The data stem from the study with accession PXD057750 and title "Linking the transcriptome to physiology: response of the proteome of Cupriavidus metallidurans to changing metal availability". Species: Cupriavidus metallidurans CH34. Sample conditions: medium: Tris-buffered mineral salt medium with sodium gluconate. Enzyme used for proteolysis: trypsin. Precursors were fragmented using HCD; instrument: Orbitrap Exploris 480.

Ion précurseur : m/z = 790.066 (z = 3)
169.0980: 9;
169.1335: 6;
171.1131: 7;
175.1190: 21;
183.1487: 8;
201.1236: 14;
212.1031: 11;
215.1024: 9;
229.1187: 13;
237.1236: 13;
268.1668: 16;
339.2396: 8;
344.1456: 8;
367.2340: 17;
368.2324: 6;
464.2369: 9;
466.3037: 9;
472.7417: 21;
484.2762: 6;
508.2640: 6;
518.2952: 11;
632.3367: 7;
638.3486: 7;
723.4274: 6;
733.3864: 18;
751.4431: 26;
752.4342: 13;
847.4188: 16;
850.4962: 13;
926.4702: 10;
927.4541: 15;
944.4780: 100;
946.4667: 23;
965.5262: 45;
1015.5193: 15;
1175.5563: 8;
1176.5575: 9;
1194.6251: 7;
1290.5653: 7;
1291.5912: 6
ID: VPAVVN[Deamidated]GLVDLDC[Carbamidomethyl]APNTNTLER
Estimated confidence: fairly high, 95%
Chemical formula: C100H166N28O36S; Calculated mass: 2367.1740 Da; Share of listed intensity explained: 85%; Bond coverage: 16 of 21; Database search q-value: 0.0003; Taxon: Cupriavidus metallidurans; Neutral mass: 2367.176 Da
Marked peaks: 175.12 -> y1; 518.30 -> y4; 632.34 -> y5; 733.39 -> y6; 847.42 -> y7; 944.48 -> y8; 472.74 -> y8++; 1015.52 -> y9; 508.26 -> y9++; 1175.56 -> y10; 1290.57 -> y11; 268.17 -> b3; 367.23 -> b4; 466.30 -> b5; 638.35 -> b7; 751.44 -> b8; 850.50 -> b9; 965.53 -> b10; 926.47 -> y8-H2O; 927.45 -> y8-NH3; 464.24 -> y8-NH3++; 169.13 -> a2; 339.24 -> a4; 169.10 -> int PA; 171.11 -> int AV; 201.12 -> int DL-CO; 212.10 -> int PN; 215.10 -> int VN[Deamidated]; 229.12 -> int DL; 344.15 -> int DLD; 1176.56 -> y10 13C